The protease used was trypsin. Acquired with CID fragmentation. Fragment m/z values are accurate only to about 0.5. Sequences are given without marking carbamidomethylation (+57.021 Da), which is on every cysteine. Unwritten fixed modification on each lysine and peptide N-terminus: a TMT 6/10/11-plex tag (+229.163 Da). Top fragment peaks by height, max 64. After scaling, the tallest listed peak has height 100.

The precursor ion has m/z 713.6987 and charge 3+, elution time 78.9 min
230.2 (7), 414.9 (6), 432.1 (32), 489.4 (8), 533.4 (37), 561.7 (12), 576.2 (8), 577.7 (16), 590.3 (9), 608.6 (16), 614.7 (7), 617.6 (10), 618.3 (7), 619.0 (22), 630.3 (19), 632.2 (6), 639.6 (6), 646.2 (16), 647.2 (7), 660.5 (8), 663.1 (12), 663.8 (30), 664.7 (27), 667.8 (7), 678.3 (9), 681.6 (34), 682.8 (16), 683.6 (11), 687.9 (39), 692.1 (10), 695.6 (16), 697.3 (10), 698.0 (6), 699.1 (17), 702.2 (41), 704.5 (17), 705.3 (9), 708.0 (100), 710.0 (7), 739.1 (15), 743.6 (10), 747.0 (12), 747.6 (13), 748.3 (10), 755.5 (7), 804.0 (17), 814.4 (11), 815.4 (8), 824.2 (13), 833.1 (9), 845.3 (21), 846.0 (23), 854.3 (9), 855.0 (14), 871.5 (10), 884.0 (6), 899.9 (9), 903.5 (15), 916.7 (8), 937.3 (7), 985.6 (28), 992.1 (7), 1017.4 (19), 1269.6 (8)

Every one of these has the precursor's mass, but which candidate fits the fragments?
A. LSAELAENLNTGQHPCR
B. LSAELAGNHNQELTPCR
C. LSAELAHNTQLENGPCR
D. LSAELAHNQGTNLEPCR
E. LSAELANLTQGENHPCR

Answer: B, LSAELAGNHNQELTPCR. Count the b and y ions that match: 10 for A, 21 for B, 13 for C, 11 for D and 10 for E.

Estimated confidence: 99%
Fragment assignments: y3 at 432.1 | y4 at 533.4 | b9++ at 561.7 | y9++ at 577.7 | b10++ at 619.0 | b4 at 630.3 | y5 at 646.2 | y5 isotope at 647.2 | y11++ at 663.8 | y12++ at 699.1 | parent-H2O+++ at 708.0 | b12++ at 747.6 | y13++ at 755.5 | b13++ at 804.0 | b6 at 814.4 | b14++ at 854.3 | b7 at 871.5 | b8 at 985.6 | y8 at 1017.4